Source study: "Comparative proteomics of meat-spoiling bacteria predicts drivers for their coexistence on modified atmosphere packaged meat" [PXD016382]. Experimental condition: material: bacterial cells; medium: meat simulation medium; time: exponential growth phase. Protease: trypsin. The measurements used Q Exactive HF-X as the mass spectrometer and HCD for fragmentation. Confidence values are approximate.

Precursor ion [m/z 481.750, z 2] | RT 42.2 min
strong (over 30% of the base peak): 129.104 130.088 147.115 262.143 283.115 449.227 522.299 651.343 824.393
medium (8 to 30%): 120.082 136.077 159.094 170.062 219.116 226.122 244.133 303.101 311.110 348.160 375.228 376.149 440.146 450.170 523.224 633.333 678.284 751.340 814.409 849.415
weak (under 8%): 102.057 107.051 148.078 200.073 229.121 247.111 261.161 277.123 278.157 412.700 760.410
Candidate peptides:
  LN(+0.98)DIVEMK (0.45)
Observed mass: 961.485 Da
Fragment ions: 147.115 y1, 278.157 y2, 849.415 y7, 229.121 b2, 129.104 y1-H2O, 130.088 y1-NH3